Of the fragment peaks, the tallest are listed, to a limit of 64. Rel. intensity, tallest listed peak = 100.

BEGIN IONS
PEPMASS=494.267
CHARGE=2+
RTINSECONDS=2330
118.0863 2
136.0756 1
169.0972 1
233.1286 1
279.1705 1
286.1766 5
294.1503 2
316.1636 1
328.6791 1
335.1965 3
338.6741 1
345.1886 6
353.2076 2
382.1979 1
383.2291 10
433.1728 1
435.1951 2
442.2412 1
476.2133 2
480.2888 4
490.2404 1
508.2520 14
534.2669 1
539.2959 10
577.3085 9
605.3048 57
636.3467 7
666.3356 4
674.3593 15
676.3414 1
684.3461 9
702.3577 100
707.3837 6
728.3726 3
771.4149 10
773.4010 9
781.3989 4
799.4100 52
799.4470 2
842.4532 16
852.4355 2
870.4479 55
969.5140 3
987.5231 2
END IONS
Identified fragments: 118.0863 = y1, 136.0756 = Imm-Y, 169.0972 = internal-PA, 286.1766 = y3, 294.1503 = b5-18^2+, 345.1886 = b3, 383.2291 = y4, 442.2412 = y8-17^2+, 490.2404 = b4-18, 508.2520 = b4, 577.3085 = a5, 605.3048 = b5, 674.3593 = a6, 684.3461 = b6-18, 702.3577 = b6, 771.4149 = a7, 781.3989 = b7-18, 799.4100 = b7, 799.4470 = y7, 842.4532 = a8, 852.4355 = b8-18, 870.4479 = b8, 987.5231 = precursor
Leading candidate: STRYPPPAV [99%]
Formula: C45H70N12O13
Backbone bonds with an ion: 7 of 8
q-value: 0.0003
Measured neutral mass: 986.519 Da
Residues the ladder does not order: S1-T2

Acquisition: In terms of species, the sample is from Homo sapiens. The experiment did not involve protease digestion of the sample. The experiment used Orbitrap Ascend as its mass spectrometer.